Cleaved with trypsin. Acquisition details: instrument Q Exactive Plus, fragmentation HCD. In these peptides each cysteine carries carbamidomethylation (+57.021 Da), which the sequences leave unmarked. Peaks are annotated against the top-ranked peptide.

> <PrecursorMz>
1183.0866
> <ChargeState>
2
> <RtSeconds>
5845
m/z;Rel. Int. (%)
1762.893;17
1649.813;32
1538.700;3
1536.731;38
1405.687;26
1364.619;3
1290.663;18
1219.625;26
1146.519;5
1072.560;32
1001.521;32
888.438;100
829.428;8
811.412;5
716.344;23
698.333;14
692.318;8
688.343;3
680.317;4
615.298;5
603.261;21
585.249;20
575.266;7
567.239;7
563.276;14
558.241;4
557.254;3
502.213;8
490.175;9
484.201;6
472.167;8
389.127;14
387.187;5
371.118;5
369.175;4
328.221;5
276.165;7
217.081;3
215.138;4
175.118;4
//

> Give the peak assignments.
- 888.438: y(8)
- 1536.731: y(14)
- 1001.521: y(9)
- 1649.813: y(15)
- 1072.560: y(10)
- 1405.687: y(13)
- 1219.625: y(11)
- 716.344: b(7)
- 603.261: b(6)
- 585.249: b(6)-H2O
- 1290.663: y(12)
- 1762.893: y(16)
- 563.276: y(5)
- 389.127: b(4)
- 698.333: b(7)-H2O
- 490.175: b(5)
- 692.318: y(6)
- 472.167: b(5)-H2O
- 829.428: b(8)
- 276.165: y(2)
- 575.266: a(6)
- 328.221: int(TII)
- 811.412: b(8)-H2O
- 387.187: int(GDTI)
- 1146.519: b(11)
- 371.118: b(4)-H2O
- 215.138: int(TI)
- 175.118: y(1)
- 217.081: b(2)
- 688.343: a(7)

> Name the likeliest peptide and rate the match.
  TDGDTIIIMDAFALPVEGTETR, 0.99

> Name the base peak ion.
At m/z 888.438: y(8), corresponding to the last 8 residues (PVEGTETR), charge 1+.